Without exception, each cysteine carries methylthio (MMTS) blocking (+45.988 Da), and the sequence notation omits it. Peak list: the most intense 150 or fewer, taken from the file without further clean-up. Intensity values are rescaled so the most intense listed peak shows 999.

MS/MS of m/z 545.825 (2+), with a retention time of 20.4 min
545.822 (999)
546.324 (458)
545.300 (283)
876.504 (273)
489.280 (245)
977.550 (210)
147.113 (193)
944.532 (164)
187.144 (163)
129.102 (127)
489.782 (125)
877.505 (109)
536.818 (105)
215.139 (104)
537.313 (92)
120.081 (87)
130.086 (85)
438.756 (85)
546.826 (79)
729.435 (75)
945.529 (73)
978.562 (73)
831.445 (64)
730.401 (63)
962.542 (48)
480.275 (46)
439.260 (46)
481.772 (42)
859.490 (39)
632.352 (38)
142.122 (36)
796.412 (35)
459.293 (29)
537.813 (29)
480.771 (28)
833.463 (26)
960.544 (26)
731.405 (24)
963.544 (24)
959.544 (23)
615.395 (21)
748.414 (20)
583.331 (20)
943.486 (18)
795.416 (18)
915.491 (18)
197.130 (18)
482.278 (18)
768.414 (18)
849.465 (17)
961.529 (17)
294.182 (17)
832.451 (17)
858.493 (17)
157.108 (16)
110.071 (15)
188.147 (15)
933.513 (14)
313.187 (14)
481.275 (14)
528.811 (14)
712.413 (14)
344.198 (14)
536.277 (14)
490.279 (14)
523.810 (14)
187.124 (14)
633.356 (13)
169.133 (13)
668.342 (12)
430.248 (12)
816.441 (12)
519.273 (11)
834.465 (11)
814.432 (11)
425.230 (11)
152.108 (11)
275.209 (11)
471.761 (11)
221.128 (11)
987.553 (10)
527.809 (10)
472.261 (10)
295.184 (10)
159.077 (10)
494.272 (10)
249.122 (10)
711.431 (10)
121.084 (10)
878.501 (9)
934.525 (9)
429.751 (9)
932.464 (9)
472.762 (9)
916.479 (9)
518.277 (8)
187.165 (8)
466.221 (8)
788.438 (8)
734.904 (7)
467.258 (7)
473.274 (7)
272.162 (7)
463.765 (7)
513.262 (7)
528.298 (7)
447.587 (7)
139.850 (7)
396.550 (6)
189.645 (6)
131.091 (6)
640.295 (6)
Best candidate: ITFNRPSKK - 99%
Chemical formula: C49H83N15O13
Calculated monoisotopic mass: 1089.6295 Da
Measured neutral mass: 1089.635 Da
Peak identities: 545.822: prec++, 546.324: prec++ iso1, 876.504: y(7)+, 489.280: y(8)++, 977.550: y(8)+, 147.113: y(1)+, 944.532: b(8)+, 187.144: a(2)+, 129.102: y(1)-H2O+, 489.782: y(8)++ iso1, 877.505: y(7)+ iso1, 536.818: prec-H2O++, 215.139: b(2)+, 120.081: immonium F, 130.086: y(1)-NH3+, 438.756: y(7)++, 546.826: prec++ iso2, 729.435: y(6)+, 945.529: b(8)+ iso1, 480.275: y(8)-H2O++, 439.260: y(7)++ iso1, 632.352: b(5)+, 459.293: y(4)+, 960.544: y(8)-H2O+ iso1, 959.544: y(8)-H2O+, 615.395: y(5)+, 197.130: b(2)-H2O+, 858.493: y(7)-H2O+, 188.147: a(2)+ iso1, 313.187: PSK internal, 712.413: y(6)-NH3+, 344.198: b(3)-H2O+, 490.279: y(8)++ iso2, 633.356: b(5)+ iso1, 430.248: y(7)-NH3++, 816.441: b(7)+, 275.209: y(2)+, 221.128: TF-CO internal, 249.122: TF internal, 711.431: y(6)-H2O+, 121.084: immonium F iso1, 878.501: y(7)+ iso2, 429.751: y(7)-H2O++, 788.438: a(7)+, 463.765: b(8)-H2O++, 131.091: y(1)-NH3+ iso1

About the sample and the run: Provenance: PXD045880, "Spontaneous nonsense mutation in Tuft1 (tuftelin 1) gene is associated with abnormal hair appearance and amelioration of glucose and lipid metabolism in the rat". This one is from Rattus norvegicus. Recorded for this sample: strain: BXH6 recombinant inbred; material: liver; genotype: wild type. Cleavage enzyme: trypsin. Acquisition details: instrument Orbitrap Exploris 480, fragmentation HCD.